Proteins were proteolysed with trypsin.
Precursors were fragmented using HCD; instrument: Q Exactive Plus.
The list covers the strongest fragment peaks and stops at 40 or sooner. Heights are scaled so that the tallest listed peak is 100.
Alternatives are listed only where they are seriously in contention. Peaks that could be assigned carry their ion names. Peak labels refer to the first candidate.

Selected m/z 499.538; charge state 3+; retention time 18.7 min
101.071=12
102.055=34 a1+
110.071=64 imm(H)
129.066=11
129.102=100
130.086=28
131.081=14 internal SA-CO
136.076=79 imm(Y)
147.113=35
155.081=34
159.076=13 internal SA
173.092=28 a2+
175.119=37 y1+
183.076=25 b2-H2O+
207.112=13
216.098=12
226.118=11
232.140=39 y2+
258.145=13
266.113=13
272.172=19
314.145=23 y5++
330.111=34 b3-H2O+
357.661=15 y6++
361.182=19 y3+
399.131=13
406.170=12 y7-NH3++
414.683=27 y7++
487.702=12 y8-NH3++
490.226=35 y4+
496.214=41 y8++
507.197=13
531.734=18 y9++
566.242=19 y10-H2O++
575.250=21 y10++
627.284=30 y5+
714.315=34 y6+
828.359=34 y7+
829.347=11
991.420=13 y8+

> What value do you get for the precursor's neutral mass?
Applying (m/z − 1.00728) × 3 yields 1495.592 Da.

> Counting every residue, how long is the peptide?
Its length is 13 residues.

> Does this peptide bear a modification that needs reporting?
Yes. Modification entry: oxidation on M3.

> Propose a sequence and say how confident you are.
EAM[+15.9949]SAYNSHEEGR
Confidence: good
Could also be: none in contention

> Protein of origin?
Glycogen debranching enzyme (AGL, P35573), residues 579 to 591.

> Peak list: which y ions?
y1, y2, y3, y4, y5, y6, y7, y8, y9 and y10.

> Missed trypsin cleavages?
No site was missed.